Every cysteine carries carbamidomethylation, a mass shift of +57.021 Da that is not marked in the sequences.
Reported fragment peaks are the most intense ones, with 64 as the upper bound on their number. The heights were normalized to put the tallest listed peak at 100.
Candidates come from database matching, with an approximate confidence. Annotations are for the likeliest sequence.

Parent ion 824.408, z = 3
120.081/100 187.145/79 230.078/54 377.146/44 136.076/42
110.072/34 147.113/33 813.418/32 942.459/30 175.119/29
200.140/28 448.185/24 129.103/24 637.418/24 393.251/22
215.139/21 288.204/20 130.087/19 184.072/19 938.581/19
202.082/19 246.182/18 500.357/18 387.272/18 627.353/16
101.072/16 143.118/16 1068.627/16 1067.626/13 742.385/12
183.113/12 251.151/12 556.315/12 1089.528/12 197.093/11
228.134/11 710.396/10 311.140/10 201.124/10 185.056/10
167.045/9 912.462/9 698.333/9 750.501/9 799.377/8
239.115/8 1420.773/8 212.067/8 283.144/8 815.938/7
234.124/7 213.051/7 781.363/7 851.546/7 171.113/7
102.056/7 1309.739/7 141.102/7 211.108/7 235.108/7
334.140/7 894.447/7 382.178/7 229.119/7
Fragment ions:
147.113: y1+
246.182: y2+
393.251: y3+
556.315: y4+
627.353: y5+
742.385: y6+
813.418: y7+
942.459: y8+
1089.528: y9+
230.078: b2+
377.146: b3+
448.185: b4+
698.333: b6+
799.377: b7+
912.462: b8+
129.103: y1-H2O+
130.087: y1-NH3+
212.067: b2-H2O+
213.051: b2-NH3+
781.363: b7-H2O+
894.447: b8-H2O+
202.082: a2+
187.145: int. TL-CO
215.139: int. TL
235.108: int. AY
239.115: int. HT
251.151: int. IH
283.144: int. YF-CO
311.140: int. YF
334.140: int. DFA
382.178: int. AYF
102.056: immonium E
110.072: immonium H
120.081: immonium F
136.076: immonium Y
Rank 1: NDFAIHTLK[GG]NNFEADAYFVK, high
Modified residues: a diglycine remnant of ubiquitin on K9
Chemical formula: C113H163N29O34
Monoisotopic mass: 2470.1917 Da
Bond coverage: 15 of 19
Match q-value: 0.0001
Source protein: T-cell immunomodulatory protein (ITFG1, Q8TB96)
Precursor neutral mass: 2470.202 Da
Order taken from the database: N1-D2, I5-H6, K9-N11

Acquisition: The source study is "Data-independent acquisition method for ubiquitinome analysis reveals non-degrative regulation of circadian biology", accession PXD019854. organism=Homo sapiens. The digest was prepared with trypsin. Recorded with HCD fragmentation (instrument: Q Exactive).